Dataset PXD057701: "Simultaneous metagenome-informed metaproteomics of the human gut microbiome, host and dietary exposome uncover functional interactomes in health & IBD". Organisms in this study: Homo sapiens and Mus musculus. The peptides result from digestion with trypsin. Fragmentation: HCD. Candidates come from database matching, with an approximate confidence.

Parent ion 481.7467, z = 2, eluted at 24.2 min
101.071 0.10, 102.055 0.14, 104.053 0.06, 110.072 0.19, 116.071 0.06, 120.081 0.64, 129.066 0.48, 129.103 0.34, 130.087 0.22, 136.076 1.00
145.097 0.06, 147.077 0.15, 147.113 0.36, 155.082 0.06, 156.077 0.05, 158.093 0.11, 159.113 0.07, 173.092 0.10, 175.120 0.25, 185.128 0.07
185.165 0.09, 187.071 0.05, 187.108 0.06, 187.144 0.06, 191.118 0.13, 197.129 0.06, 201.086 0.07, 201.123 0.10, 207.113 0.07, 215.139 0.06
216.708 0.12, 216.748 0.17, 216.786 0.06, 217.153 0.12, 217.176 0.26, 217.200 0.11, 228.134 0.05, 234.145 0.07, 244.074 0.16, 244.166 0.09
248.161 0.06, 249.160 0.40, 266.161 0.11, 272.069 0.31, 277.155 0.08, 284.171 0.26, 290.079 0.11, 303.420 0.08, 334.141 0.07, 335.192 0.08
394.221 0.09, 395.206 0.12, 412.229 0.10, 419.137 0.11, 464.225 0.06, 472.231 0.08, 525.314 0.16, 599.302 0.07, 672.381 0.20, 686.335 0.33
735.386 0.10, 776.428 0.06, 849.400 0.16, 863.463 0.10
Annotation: {"136.076": "Y immonium", "249.160": "a2", "147.113": "y1", "129.103": "y1-H2O", "686.335": "y6", "130.087": "y1-NH3", "849.400": "y7", "335.192": "y3", "277.155": "b2", "599.302": "y5", "248.161": "y2"}
What it could be:
* LYSTYSTK (firm)
Modifications: none | Monoisotopic mass: 961.4757 Da | Matched intensity: 31% | Species: Mus musculus | Precursor neutral mass: 961.479 Da | Residues whose order the peaks leave open: T4-Y5